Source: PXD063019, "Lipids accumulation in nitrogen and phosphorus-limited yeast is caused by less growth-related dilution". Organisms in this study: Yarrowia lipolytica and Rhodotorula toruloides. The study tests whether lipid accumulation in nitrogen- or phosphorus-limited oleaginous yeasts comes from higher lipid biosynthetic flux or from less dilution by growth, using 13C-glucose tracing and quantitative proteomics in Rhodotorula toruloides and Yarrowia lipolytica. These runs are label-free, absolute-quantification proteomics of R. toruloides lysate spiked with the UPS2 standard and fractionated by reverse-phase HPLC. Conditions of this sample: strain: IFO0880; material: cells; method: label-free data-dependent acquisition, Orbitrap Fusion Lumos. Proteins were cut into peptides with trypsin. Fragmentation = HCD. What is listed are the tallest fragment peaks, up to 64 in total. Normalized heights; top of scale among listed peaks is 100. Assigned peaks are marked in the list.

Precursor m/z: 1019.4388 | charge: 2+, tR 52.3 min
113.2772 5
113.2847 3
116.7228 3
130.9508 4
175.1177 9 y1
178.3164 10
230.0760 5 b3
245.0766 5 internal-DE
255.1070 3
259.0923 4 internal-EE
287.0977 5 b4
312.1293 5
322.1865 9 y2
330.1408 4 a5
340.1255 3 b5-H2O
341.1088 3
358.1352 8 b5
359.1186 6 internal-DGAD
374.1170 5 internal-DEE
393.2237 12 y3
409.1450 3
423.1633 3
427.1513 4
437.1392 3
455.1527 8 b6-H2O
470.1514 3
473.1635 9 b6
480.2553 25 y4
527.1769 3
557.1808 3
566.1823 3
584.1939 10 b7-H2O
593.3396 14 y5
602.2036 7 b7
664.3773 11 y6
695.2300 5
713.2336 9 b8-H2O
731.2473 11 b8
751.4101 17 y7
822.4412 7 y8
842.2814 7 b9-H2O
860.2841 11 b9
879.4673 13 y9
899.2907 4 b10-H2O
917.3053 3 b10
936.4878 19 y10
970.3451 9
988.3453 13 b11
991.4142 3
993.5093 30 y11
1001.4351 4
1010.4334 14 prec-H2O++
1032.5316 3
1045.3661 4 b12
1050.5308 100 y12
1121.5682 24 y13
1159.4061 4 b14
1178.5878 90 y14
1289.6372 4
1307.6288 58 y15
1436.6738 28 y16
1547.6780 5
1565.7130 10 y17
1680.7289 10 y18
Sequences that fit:
#1 GGDGADEEEGAGGGGASALSAFR	0.99
Mods: none
Elemental formula: C81H124N26O36
Theoretical neutral mass: 2036.8672 Da
Mass error: -2.0 ppm
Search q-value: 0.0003
Protein: HECT-type E3 ubiquitin transferase (FGENESH: predicted gene_1.791, A0A0K3C8X7)
Position in protein: 337-359
Neutral mass: 2036.863 Da